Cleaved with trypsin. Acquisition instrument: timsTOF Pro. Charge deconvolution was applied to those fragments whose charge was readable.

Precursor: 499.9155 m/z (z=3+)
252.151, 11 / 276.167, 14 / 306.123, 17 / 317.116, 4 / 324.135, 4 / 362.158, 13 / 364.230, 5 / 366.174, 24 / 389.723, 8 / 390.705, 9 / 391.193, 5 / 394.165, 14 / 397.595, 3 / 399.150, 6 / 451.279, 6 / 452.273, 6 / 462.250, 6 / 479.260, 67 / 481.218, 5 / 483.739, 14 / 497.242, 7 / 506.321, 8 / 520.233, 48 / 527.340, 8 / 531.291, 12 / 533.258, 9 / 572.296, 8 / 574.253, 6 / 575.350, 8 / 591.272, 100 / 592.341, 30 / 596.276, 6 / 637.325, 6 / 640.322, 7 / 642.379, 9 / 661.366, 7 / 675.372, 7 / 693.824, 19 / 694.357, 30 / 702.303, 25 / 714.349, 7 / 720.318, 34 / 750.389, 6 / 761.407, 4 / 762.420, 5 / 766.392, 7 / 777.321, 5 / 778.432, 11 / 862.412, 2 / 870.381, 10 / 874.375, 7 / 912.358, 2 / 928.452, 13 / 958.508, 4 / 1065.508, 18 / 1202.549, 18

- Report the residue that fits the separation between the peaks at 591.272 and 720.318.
  The two peaks differ by 129.046; this matches glutamate (E), residue mass 129.043.

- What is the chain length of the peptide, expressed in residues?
  Peptide length = 12 residues.

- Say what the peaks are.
  276.167 (y2 +TR); 391.193 (y3 +D); 520.233 (y4 +E); 591.272 (y5 +A); 720.318 (y6 +E); 366.174 (b3 +LDH); 479.260 (b4 +L); 592.341 (b5 +I); 778.432 (b6 +W); 389.723 (b6^2); 574.253 (y5-NH3); 702.303 (y6-H2O)

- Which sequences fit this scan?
  LDHLIWEAEDTR
Confidence: 0.99

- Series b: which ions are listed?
  b3, b4, b5 and b6.